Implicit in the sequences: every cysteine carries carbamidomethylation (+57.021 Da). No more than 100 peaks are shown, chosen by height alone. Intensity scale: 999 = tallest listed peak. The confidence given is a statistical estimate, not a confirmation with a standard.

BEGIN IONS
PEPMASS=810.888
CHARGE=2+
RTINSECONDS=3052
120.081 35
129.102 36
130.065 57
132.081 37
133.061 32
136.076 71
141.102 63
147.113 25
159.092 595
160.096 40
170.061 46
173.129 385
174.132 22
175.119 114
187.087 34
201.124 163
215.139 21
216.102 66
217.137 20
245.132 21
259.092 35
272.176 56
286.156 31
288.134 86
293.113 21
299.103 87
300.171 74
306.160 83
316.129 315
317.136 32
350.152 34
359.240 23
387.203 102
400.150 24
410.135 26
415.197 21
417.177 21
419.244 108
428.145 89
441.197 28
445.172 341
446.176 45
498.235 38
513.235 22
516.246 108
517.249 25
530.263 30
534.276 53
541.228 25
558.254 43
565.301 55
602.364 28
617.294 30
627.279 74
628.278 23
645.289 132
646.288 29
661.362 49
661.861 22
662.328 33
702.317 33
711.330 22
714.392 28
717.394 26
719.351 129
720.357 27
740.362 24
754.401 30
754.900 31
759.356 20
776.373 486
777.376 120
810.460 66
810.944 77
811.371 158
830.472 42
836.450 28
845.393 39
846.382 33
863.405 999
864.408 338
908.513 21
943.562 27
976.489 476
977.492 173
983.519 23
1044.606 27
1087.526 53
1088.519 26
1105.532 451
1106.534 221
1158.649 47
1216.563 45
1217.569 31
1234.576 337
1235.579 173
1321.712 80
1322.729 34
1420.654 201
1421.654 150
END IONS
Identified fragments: 175.119: y1; 306.160: y2; 419.244: y3; 534.276: y4; 662.328: y5; 719.351: y6; 776.373: y7; 863.405: y8; 976.489: y9; 1105.532: y10; 1234.576: y11; 1420.654: y12; 201.124: b2; 387.203: b3; 516.246: b4; 645.289: b5; 846.382: y8-17; 1216.563: y11-18; 498.235: b4-18; 627.279: b5-18; 740.362: b6-18; 173.129: a2; 617.294: a5; 217.137: int IM-28; 245.132: int IM; 259.092: int EE; 286.156: int VW; 288.134: int WE-28; 316.129: int WE; 415.197: int VWE; 445.172: int WEE; 558.254: int WEEI; 159.092: Imm-W; 160.096: Imm-W isotope; 174.132: a2 isotope; 317.136: int WE isotope; 446.176: int WEE isotope; 517.249: b4 isotope; 628.278: b5-18 isotope; 646.288: b5 isotope; 720.357: y6 isotope; 777.376: y7 isotope; 864.408: y8 isotope; 977.492: y9 isotope; 1106.534: y10 isotope; 1217.569: y11-18 isotope; 1235.579: y11 isotope; 1421.654: y12 isotope
Top hit: TVWEEISGGQDIMR
Probability: 0.99
Mods: none | Chemical formula: C69H109N19O24S | Calculated monoisotopic mass: 1619.7614 Da | Explained intensity: 78% | Bonds covered: 12 of 13 | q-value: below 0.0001 | Organism: Photorhabdus laumondii | Measured neutral mass: 1619.761 Da | Residues the ladder does not order: T1-V2

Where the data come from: The origin of the sample is Photorhabdus laumondii. Cell pellets lysed in deoxycholate buffer, reduced with TCEP, alkylated with chloroacetamide, trypsin digested, desalted on C18 spin columns; nanoLC C18 30 min gradient on Q Exactive Plus, label-free quantification. Protein cleavage by trypsin.